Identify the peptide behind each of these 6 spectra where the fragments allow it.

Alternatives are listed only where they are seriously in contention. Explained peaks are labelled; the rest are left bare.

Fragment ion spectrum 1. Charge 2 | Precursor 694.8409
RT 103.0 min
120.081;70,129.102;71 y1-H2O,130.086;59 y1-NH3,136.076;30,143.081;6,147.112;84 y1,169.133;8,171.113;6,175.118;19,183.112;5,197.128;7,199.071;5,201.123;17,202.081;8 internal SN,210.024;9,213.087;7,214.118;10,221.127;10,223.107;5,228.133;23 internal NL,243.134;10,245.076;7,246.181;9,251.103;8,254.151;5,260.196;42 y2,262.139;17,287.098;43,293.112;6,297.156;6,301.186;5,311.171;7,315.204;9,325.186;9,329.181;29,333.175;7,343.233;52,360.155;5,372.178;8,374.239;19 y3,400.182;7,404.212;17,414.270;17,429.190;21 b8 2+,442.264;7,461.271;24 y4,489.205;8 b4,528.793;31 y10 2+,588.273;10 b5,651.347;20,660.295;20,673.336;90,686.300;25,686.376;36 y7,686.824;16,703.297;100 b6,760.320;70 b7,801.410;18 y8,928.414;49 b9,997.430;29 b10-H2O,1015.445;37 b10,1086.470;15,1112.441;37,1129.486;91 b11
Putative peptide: [+43.0058]-SSDRVDGPASNLK
Estimated confidence: 0.85
Other possibilities: something else [0.15]
Elemental formula: C55H93N19O23 | Precursor mass error: -1.4 ppm | Backbone bonds with an ion: 10 of 12 | Protein's organism: Homo sapiens | Precursor neutral mass: 1387.667 Da

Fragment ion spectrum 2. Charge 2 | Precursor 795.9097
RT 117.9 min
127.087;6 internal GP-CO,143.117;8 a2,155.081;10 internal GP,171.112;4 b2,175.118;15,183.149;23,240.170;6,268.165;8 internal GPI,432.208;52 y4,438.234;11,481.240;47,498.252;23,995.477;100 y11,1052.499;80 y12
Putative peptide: GLTGPIGPP[+15.9949]GPAGAP[+15.9949]GDK
Estimated confidence: 0.35
Other possibilities: something else [0.65]
Precursor neutral mass: 1589.805 Da

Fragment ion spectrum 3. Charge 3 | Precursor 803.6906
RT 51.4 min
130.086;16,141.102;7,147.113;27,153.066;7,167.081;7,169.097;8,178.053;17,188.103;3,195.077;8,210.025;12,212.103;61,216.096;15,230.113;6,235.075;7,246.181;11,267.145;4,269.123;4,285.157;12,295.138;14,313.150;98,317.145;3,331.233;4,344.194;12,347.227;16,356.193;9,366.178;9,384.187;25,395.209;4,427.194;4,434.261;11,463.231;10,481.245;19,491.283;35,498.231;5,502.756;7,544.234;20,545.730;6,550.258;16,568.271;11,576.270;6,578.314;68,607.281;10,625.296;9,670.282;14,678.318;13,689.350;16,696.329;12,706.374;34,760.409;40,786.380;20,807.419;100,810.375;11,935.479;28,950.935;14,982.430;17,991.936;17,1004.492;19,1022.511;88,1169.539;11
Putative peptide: unidentified
Precursor neutral mass: 2408.050 Da

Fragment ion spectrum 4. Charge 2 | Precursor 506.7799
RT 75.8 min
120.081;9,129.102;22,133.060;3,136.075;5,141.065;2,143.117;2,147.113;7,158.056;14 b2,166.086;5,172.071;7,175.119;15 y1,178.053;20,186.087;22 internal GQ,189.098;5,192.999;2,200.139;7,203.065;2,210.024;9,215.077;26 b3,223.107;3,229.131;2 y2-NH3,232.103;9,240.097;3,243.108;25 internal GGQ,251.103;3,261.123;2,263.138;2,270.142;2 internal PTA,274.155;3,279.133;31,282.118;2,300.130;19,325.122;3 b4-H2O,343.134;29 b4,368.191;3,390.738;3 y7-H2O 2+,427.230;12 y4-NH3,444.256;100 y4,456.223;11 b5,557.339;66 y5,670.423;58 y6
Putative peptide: [+43.0058]-GGGQIIPTAR
Estimated confidence: 0.85
Other possibilities: something else [0.15]
Elemental formula: C42H73N15O14 | Precursor mass error: -0.9 ppm | Backbone bonds with an ion: 6 of 9 | Precursor neutral mass: 1011.545 Da

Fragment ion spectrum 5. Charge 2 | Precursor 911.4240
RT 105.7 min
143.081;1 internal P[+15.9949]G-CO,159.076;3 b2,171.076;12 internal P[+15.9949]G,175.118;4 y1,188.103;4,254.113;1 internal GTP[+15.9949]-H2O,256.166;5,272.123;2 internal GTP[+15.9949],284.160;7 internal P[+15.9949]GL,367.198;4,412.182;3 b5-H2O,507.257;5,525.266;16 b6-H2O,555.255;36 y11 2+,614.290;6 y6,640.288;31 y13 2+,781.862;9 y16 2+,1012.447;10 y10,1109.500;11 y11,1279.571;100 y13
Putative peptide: TGTP[+15.9949]GLP[+15.9949]GPP[+15.9949]GPMGPP[+15.9949]GDR
Estimated confidence: 0.30
Other possibilities: something else [0.70]
Precursor neutral mass: 1820.833 Da

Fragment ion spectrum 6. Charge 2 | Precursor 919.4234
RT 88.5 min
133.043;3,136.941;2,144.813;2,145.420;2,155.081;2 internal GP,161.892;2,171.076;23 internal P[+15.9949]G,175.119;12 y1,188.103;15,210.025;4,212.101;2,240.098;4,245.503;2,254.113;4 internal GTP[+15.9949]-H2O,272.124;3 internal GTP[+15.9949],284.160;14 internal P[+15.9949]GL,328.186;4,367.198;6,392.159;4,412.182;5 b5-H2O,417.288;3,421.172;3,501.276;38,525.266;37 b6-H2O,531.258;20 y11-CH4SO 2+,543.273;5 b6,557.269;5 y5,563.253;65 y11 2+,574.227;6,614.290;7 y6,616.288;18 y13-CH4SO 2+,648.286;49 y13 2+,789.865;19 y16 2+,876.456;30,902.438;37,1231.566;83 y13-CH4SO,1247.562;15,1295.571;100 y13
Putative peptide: TGTP[+15.9949]GLP[+15.9949]GPP[+15.9949]GPM[+15.9949]GPP[+15.9949]GDR
Estimated confidence: 0.20
Other possibilities: TGTP[+15.9949]GLP[+15.9949]GP[+15.9949]P[+15.9949]GPMGPP[+15.9949]GDR [0.05]; TGTP[+15.9949]GLP[+15.9949]GPP[+15.9949]GP[+15.9949]MGPP[+15.9949]GDR [0.05]; something else [0.70]
The site of the modification is ambiguous.
Precursor neutral mass: 1836.832 Da

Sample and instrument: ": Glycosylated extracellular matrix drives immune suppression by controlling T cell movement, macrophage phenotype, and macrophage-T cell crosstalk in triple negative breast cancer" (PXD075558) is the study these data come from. This sample is of Homo sapiens origin. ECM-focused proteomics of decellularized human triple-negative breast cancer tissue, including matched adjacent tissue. Protein digestion was performed with trypsin. Recorded on Q Exactive.